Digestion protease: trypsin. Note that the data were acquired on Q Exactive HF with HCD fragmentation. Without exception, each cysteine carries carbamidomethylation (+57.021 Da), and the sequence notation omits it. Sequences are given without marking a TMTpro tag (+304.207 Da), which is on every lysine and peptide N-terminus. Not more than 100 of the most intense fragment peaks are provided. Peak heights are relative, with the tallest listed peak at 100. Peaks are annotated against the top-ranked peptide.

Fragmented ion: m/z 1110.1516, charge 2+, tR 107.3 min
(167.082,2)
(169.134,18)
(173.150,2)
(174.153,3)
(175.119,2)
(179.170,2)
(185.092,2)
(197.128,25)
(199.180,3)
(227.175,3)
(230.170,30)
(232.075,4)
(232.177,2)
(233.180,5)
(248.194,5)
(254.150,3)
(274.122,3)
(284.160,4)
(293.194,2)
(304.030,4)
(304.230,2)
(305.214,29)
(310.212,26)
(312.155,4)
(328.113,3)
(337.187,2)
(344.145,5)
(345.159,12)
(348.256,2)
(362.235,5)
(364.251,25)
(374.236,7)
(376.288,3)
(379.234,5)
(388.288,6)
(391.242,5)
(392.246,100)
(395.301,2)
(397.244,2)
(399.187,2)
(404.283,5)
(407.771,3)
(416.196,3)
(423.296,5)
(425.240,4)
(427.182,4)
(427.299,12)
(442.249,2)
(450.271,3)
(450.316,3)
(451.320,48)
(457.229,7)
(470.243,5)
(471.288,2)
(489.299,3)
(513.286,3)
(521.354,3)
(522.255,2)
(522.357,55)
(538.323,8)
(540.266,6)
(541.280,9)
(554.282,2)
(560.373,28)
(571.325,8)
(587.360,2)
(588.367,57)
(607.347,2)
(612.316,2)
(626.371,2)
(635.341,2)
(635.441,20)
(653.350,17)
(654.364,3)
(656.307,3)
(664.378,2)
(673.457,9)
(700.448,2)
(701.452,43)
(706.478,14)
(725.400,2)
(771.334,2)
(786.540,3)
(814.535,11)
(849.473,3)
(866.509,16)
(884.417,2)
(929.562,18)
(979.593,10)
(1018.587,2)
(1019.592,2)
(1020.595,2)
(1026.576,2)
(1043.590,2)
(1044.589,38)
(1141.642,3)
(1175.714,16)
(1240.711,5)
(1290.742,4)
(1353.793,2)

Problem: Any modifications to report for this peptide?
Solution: The answer is no.

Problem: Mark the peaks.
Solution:
- y1, 451.32
- y2, 522.36
- y3, 635.44
- y4, 706.48
- y5, 866.51
- y6, 979.59
- y8, 1175.71
- y9, 1290.74
- b1, 392.25
- b2, 489.30
- b3, 588.37
- b4, 701.45
- b5, 814.54
- b6, 929.56
- b7, 1044.59
- b8, 1141.64
- b9, 1240.71
- b10, 1353.79
- b2-H2O, 471.29
- b7-H2O, 1026.58
- a1, 364.25
- a3, 560.37
- a4, 673.46
- a5, 786.54
- PV-CO internal, 169.13
- PV internal, 197.13
- LL-CO internal, 199.18
- LL internal, 227.18
- CA internal, 232.08
- LC internal, 274.12
- PVL internal, 310.21
- DPV internal, 312.16
- DDP internal, 328.11
- LDD internal, 344.15
- LCA internal, 345.16
- CAIA internal, 416.20
- PVLL internal, 423.30
- DPVL internal, 425.24
- DDPV internal, 427.18
- LLDD internal, 457.23
- PVLC internal, 470.24
- PVLLD internal, 538.32
- PVLCA internal, 541.28
- PVLLDD internal, 653.35
- PVLCAI internal, 654.36
- whole tag, 305.21

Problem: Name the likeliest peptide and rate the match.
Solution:
- SPVLLDDPVLCAIAK	high

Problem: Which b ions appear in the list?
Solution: b1, b2, b3, b4, b5, b6, b7, b8, b9 and b10.

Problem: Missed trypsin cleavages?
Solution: None were missed.